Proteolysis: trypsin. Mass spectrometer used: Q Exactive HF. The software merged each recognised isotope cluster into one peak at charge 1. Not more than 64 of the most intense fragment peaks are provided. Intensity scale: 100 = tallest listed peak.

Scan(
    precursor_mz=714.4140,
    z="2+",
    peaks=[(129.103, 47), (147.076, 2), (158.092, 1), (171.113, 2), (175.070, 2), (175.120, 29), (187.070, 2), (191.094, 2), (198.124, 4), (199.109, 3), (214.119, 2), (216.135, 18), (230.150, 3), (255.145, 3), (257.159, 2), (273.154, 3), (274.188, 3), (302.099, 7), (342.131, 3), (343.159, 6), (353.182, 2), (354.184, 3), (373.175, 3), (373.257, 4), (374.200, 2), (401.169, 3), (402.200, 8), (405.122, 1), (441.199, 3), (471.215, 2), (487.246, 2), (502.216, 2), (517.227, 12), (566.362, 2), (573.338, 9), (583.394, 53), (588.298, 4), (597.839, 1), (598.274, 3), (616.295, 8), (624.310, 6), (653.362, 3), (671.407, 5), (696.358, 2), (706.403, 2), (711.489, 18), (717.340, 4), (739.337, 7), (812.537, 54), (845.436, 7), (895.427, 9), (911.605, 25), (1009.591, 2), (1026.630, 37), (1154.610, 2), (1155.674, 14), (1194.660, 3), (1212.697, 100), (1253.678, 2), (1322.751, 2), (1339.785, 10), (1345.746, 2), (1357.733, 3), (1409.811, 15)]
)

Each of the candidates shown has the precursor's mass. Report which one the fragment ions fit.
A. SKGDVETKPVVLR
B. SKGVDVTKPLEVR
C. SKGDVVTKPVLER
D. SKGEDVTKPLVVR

D (SKGEDVTKPLVVR). Matched b and y ion counts: 12 for A, 7 for B, 6 for C and 17 for D.

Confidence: very high, 99%
Peak identities:
1212.697,y11+
812.537,y7+
583.394,y5+
1026.630,y9+
175.120,y1+
911.605,y8+
216.135,b2+
711.489,y6+
1155.674,y10+
517.227,b5+
402.200,b4+
616.295,b6+
302.099,internal GED
845.436,b8+
373.257,y3+
198.124,b2-H2O+
717.340,b7+
588.298,a6+
274.188,y2+
401.169,internal GEDV
273.154,b3+
199.109,b2-NH3+
230.150,internal TK
255.145,b3-H2O+
187.070,internal GE
257.159,y2-NH3+
566.362,y5-NH3+
158.092,y1-NH3+